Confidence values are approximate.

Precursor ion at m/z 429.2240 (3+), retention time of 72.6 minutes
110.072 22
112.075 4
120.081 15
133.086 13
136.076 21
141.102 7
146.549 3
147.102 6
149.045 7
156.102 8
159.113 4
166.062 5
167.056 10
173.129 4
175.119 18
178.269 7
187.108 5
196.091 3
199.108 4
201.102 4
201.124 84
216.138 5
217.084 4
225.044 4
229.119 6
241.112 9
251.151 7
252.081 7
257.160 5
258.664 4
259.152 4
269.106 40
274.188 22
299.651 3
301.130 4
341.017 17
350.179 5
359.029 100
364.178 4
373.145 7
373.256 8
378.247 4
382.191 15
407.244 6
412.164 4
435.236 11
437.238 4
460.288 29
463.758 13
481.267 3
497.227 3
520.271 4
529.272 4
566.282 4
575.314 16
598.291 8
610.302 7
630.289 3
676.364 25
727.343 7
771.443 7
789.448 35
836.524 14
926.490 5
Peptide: DIMHLTDSVVR (99%)
Molecular formula: C54H92N16O18S
Monoisotopic mass: 1284.6496 Da
Precursor mass error: +0.4 ppm
Matched intensity: 52%
Bonds covered: 9 of 10
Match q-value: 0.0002
Taxon: Homo sapiens
Ions assigned:
110.072 22 H immonium
112.075 4 ?
120.081 15 ?
133.086 13 ?
136.076 21 ?
141.102 7 ?
146.549 3 ?
147.102 6 ?
149.045 7 ?
156.102 8 ?
159.113 4 internal SV-CO
166.062 5 ?
167.056 10 ?
173.129 4 ?
175.119 18 y1
178.269 7 ?
187.108 5 internal SV
196.091 3 ?
199.108 4 ?
201.102 4 ?
201.124 84 a2
216.138 5 ?
217.084 4 internal TD
225.044 4 ?
229.119 6 b2
241.112 9 internal MH-CO
251.151 7 internal HL
252.081 7 ?
257.160 5 y2-NH3
258.664 4 ?
259.152 4 ?
269.106 40 internal MH
274.188 22 y2
299.651 3 ?
301.130 4 ?
341.017 17 ?
350.179 5 ?
359.029 100 ?
364.178 4 ?
373.145 7 ?
373.256 8 y3
378.247 4 ?
382.191 15 internal IMH
407.244 6 ?
412.164 4 ?
435.236 11 ?
437.238 4 ?
460.288 29 y4
463.758 13 y8 2+
481.267 3 ?
497.227 3 ?
520.271 4 y9-H2O 2+
529.272 4 y9 2+
566.282 4 ?
575.314 16 y5
598.291 8 ?
610.302 7 b5
630.289 3 ?
676.364 25 y6
727.343 7 ?
771.443 7 y7-H2O
789.448 35 y7
836.524 14 ?
926.490 5 ?

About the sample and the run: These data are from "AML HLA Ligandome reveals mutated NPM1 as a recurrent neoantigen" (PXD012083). Source species: Homo sapiens. Recorded for this sample: clinical group: acute myeloid leukemia; extract: HLA-bound peptides (immunoprecipitation). The peptides were analyzed without enzymatic digestion. Fragmentation was done with HCD.